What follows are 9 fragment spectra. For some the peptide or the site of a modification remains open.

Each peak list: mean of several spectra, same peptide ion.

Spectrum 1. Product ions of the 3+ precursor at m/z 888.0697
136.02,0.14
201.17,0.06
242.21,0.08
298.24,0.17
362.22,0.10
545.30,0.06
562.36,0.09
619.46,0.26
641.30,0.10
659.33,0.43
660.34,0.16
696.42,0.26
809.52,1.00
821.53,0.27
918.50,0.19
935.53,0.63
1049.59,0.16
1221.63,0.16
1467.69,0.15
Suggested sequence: LLHDC[+57.0215]GLPAEDMDFINSDGAVMNK (prob. 0.90)
Monoisotopic mass: 2661.1873 Da
Stretches of unproven order: L1-G6, P8-D11, M12-D13, F14-I15, S17-D18, A20-K24
Annotated peaks:
136.02,0.14 "unknown"
201.17,0.06 "unknown"
242.21,0.08 "unknown"
298.24,0.17 "unknown"
362.22,0.10 "unknown"
545.30,0.06 "y5-NH3+"
562.36,0.09 "y5+"
619.46,0.26 "y6+"
641.30,0.10 "unknown"
659.33,0.43 "unknown"
660.34,0.16 "unknown"
696.42,0.26 "b6+"
809.52,1.00 "b7+"
821.53,0.27 "y8+"
918.50,0.19 "y9-NH3+ or y17-H2O++"
935.53,0.63 "y9+"
1049.59,0.16 "unknown"
1221.63,0.16 "b11+"
1467.69,0.15 "b13+"

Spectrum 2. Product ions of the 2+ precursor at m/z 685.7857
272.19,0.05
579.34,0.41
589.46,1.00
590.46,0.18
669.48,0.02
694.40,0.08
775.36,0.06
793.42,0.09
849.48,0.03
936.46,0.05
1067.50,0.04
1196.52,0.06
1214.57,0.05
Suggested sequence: RDFEEN[+0.9840]GSMER (prob. 0.99)
Monoisotopic mass: 1369.5568 Da
Stretches of unproven order: F3-E5, E10-R11
Annotated peaks:
272.19,0.05 "b2+"
579.34,0.41 "y5+"
589.46,1.00 "unknown"
590.46,0.18 "unknown"
669.48,0.02 "unknown"
694.40,0.08 "y6+"
775.36,0.06 "b6-NH3+"
793.42,0.09 "unknown"
849.48,0.03 "b7+"
936.46,0.05 "b8+"
1067.50,0.04 "b9+"
1196.52,0.06 "unknown"
1214.57,0.05 "y10+"

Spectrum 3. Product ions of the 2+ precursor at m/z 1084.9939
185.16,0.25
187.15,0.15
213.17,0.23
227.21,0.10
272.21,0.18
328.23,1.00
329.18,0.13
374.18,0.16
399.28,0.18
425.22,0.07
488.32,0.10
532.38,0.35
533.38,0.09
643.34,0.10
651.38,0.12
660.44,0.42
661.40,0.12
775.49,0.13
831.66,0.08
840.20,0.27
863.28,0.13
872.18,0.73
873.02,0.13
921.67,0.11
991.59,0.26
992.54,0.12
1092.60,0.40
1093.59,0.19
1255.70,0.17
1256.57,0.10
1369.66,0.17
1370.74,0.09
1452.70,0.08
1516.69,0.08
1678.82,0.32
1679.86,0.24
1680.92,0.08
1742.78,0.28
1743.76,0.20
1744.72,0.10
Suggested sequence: LVDVPEM[+15.9949]NYTSEDQPYPR (prob. 0.99)
Monoisotopic mass: 2167.9732 Da
Stretches of unproven order: L1-V2, P5-E6, S11-E12, P15-Y16, P17-R18
Annotated peaks:
185.16,0.25 "a2+"
187.15,0.15 "unknown"
213.17,0.23 "b2+"
227.21,0.10 "unknown"
272.21,0.18 "y2+"
328.23,1.00 "b3+"
329.18,0.13 "unknown"
374.18,0.16 "unknown"
399.28,0.18 "a4+"
425.22,0.07 "unknown"
488.32,0.10 "unknown"
532.38,0.35 "y4+"
533.38,0.09 "y4+ iso1"
643.34,0.10 "y5-NH3+"
651.38,0.12 "unknown"
660.44,0.42 "y5+"
661.40,0.12 "y5+ iso1"
775.49,0.13 "y6+"
831.66,0.08 "unknown"
840.20,0.27 "unknown"
863.28,0.13 "unknown"
872.18,0.73 "y14++"
873.02,0.13 "unknown"
921.67,0.11 "y15++"
991.59,0.26 "y8+"
992.54,0.12 "y8+ iso1"
1092.60,0.40 "y9+"
1093.59,0.19 "y9+ iso1"
1255.70,0.17 "y10+"
1256.57,0.10 "y10+ iso1"
1369.66,0.17 "y11+"
1370.74,0.09 "y11+ iso1"
1452.70,0.08 "unknown"
1516.69,0.08 "y12+"
1678.82,0.32 "unknown"
1679.86,0.24 "unknown"
1680.92,0.08 "unknown"
1742.78,0.28 "y14+"
1743.76,0.20 "y14+ iso1"
1744.72,0.10 "unknown"

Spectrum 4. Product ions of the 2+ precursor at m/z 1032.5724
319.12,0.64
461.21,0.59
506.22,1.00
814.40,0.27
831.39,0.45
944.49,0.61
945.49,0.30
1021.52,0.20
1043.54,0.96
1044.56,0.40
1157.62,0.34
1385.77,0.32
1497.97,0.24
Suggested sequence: NGFTFLDLIVIQIESLNK (prob. 0.90)
Monoisotopic mass: 2063.1303 Da
Stretches of unproven order: N1-F3, T4-F5, L6-I9, Q12-E14, S15-K18
Annotated peaks:
319.12,0.64 "b3+"
461.21,0.59 "y4+"
506.22,1.00 "unknown"
814.40,0.27 "y7-NH3+"
831.39,0.45 "y7+"
944.49,0.61 "y8+"
945.49,0.30 "y8+ iso1"
1021.52,0.20 "b9+"
1043.54,0.96 "y9+"
1044.56,0.40 "y9+ iso1"
1157.62,0.34 "unknown"
1385.77,0.32 "unknown"
1497.97,0.24 "y13+"

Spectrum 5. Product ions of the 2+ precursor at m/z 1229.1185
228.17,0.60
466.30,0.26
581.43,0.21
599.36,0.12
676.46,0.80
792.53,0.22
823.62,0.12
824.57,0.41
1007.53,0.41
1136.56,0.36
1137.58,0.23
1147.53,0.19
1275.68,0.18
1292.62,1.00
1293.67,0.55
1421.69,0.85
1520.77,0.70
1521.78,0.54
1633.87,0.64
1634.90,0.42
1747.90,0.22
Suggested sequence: LNPLSWLLVEGVESEDHTYQK (prob. 0.90)
Monoisotopic mass: 2456.2224 Da
Stretches of unproven order: L1-N2, P3-L7, G11-V12, S14-D16, H17-K21
Annotated peaks:
228.17,0.60 "b2+"
466.30,0.26 "unknown"
581.43,0.21 "unknown"
599.36,0.12 "unknown"
676.46,0.80 "y5+"
792.53,0.22 "unknown"
823.62,0.12 "unknown"
824.57,0.41 "b7+"
1007.53,0.41 "y8+"
1136.56,0.36 "y9+"
1137.58,0.23 "y9+ iso1"
1147.53,0.19 "unknown"
1275.68,0.18 "y11-NH3+"
1292.62,1.00 "y11+"
1293.67,0.55 "y11+ iso1"
1421.69,0.85 "y12+"
1520.77,0.70 "y13+"
1521.78,0.54 "y13+ iso1"
1633.87,0.64 "y14+"
1634.90,0.42 "y14+ iso1"
1747.90,0.22 "unknown"

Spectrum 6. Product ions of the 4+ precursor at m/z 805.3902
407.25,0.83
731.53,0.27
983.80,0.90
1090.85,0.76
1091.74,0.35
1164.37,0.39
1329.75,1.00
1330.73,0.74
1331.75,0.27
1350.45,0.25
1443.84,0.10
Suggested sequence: NEYLAGDEFTLADLSHLPNSHYIVNTER (prob. 0.90)
Monoisotopic mass: 3217.5316 Da
Stretches of unproven order: N1-Y3, A5-E8, T10-L11, A12-L17, P18-Y22, I23-R28
Annotated peaks:
407.25,0.83 "b3+"
731.53,0.27 "y6+"
983.80,0.90 "y17++"
1090.85,0.76 "y19++"
1091.74,0.35 "unknown"
1164.37,0.39 "y20++"
1329.75,1.00 "y11+"
1330.73,0.74 "y11+ iso1"
1331.75,0.27 "unknown"
1350.45,0.25 "y24++"
1443.84,0.10 "unknown"

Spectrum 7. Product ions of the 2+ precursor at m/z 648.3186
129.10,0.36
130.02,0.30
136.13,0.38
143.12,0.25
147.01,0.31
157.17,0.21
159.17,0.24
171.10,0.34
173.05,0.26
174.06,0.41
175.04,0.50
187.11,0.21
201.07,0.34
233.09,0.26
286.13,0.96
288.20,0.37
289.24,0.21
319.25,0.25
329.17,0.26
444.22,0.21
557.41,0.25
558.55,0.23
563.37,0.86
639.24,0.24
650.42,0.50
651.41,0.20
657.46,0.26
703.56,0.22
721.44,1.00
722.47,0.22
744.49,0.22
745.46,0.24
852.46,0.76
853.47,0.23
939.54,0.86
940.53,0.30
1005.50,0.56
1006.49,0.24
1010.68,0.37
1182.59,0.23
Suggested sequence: LGDASMASPFTAK (prob. 0.99)
Monoisotopic mass: 1294.6227 Da
Stretches of unproven order: P9-F10, T11-A12
Annotated peaks:
129.10,0.36 "y1-H2O+"
130.02,0.30 "unknown"
136.13,0.38 "unknown"
143.12,0.25 "a2+"
147.01,0.31 "y1+"
157.17,0.21 "unknown"
159.17,0.24 "unknown"
171.10,0.34 "b2+"
173.05,0.26 "unknown"
174.06,0.41 "unknown"
175.04,0.50 "unknown"
187.11,0.21 "unknown"
201.07,0.34 "unknown"
233.09,0.26 "unknown"
286.13,0.96 "b3+"
288.20,0.37 "unknown"
289.24,0.21 "unknown"
319.25,0.25 "y3+"
329.17,0.26 "a4+"
444.22,0.21 "b5+"
557.41,0.25 "b6-H2O+"
558.55,0.23 "unknown"
563.37,0.86 "y5+"
639.24,0.24 "precursor-H2O++"
650.42,0.50 "y6+"
651.41,0.20 "y6+ iso1"
657.46,0.26 "unknown"
703.56,0.22 "unknown"
721.44,1.00 "y7+"
722.47,0.22 "y7+ iso1"
744.49,0.22 "unknown"
745.46,0.24 "unknown"
852.46,0.76 "y8+"
853.47,0.23 "y8+ iso1"
939.54,0.86 "y9+"
940.53,0.30 "y9+ iso1"
1005.50,0.56 "unknown"
1006.49,0.24 "unknown"
1010.68,0.37 "y10+"
1182.59,0.23 "y12+"

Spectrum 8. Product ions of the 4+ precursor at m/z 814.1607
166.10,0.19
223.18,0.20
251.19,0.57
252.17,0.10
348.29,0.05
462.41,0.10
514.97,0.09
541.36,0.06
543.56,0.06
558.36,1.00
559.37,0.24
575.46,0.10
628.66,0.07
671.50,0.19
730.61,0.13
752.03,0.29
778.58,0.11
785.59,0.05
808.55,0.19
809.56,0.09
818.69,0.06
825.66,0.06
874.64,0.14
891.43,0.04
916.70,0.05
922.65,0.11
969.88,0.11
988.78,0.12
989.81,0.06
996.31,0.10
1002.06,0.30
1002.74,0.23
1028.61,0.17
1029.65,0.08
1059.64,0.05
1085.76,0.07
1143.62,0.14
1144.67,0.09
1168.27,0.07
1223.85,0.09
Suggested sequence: LHPPGPLLLPHYSTADC[+57.0215]QIDGYHIPANTR (prob. 0.90)
Monoisotopic mass: 3252.6139 Da
Stretches of unproven order: L1-H2, P4-L8, L9-S13, T14-I19, G21-Y22, P25-R29
Annotated peaks:
166.10,0.19 "unknown"
223.18,0.20 "a2+ or b4++"
251.19,0.57 "b2+"
252.17,0.10 "unknown"
348.29,0.05 "b3+"
462.41,0.10 "unknown"
514.97,0.09 "y9++"
541.36,0.06 "y5-NH3+"
543.56,0.06 "unknown"
558.36,1.00 "y5+"
559.37,0.24 "y5+ iso1"
575.46,0.10 "unknown"
628.66,0.07 "unknown"
671.50,0.19 "y6+"
730.61,0.13 "unknown"
752.03,0.29 "unknown"
778.58,0.11 "unknown"
785.59,0.05 "unknown"
808.55,0.19 "y7+"
809.56,0.09 "y7+ iso1"
818.69,0.06 "unknown"
825.66,0.06 "b8+"
874.64,0.14 "unknown"
891.43,0.04 "unknown"
916.70,0.05 "y16++"
922.65,0.11 "unknown"
969.88,0.11 "y26+++"
988.78,0.12 "unknown"
989.81,0.06 "unknown"
996.31,0.10 "unknown"
1002.06,0.30 "y27+++"
1002.74,0.23 "unknown"
1028.61,0.17 "y9+"
1029.65,0.08 "y9+ iso1"
1059.64,0.05 "unknown"
1085.76,0.07 "unknown"
1143.62,0.14 "y10+"
1144.67,0.09 "y10+ iso1"
1168.27,0.07 "unknown"
1223.85,0.09 "b22++"

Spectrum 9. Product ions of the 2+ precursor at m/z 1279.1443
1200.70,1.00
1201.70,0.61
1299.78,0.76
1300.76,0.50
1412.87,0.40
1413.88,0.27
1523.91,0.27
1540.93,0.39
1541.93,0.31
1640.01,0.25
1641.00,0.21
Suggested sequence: MTEEIGEQVQIVGDDLLVTNPTR (prob. 0.60)
Annotated peaks:
1200.70,1.00 "y11+"
1201.70,0.61 "y11+ iso1"
1299.78,0.76 "y12+"
1300.76,0.50 "y12+ iso1"
1412.87,0.40 "y13+"
1413.88,0.27 "y13+ iso1"
1523.91,0.27 "y14-NH3+"
1540.93,0.39 "y14+"
1541.93,0.31 "y14+ iso1"
1640.01,0.25 "y15+"
1641.00,0.21 "y15+ iso1"

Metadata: Source species: Zea mays. Precursors were fragmented using HCD. Fragments were measured at unit resolution, so match them within 0.5 m/z.